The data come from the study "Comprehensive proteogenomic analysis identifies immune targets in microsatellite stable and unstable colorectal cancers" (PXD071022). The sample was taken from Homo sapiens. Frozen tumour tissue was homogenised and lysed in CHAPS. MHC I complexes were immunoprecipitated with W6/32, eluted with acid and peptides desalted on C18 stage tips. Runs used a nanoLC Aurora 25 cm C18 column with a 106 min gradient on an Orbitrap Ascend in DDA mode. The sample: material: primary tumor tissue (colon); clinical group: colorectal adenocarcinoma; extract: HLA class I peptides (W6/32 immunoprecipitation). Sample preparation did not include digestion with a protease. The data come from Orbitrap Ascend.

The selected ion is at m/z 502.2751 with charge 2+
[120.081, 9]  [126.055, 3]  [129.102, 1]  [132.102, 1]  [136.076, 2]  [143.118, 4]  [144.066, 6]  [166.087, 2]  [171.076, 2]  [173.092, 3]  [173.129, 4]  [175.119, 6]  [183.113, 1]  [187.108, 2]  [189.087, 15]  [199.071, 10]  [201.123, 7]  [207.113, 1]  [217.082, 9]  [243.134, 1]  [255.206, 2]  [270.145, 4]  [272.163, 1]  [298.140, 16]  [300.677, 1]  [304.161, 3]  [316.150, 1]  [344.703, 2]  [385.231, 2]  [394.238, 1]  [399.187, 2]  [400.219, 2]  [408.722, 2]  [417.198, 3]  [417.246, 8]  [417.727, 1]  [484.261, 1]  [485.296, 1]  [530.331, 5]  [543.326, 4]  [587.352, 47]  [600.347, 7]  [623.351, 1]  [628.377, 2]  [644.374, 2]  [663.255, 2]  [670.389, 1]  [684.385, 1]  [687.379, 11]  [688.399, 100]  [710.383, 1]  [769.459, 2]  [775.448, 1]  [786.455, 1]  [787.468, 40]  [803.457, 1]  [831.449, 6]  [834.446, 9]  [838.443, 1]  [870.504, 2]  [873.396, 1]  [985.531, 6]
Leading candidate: DTVTGLLER - very strong
Modified residues: none
Formula: C42H74N12O16
Calculated monoisotopic mass: 1002.5346 Da
Bonds covered: 7 of 8
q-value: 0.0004
Source protein: Nucleolar protein 11 (NOL11, Q9H8H0)
Protein positions: 435-443
Taxon: Homo sapiens
Neutral mass: 1002.536 Da
Fragment annotation: y1 (175.119) | y2 (304.161) | y3 (417.246) | y4 (530.331) | y5 (587.352) | y6 (688.399) | y6^2 (344.703) | y7 (787.468) | y7^2 (394.238) | b2 (217.082) | b3 (316.150) | b4 (417.198) | y3-NH3 (400.219) | y6-H2O (670.389) | y7-H2O (769.459) | y7-H2O^2 (385.231) | y8-H2O (870.504) | b2-H2O (199.071) | b3-H2O (298.140) | b4-H2O (399.187) | a2 (189.087) | int. TV-CO (173.129) | int. TV-H2O (183.113) | int. TV (201.123) | int. LE (243.134) | int. TGL (272.163)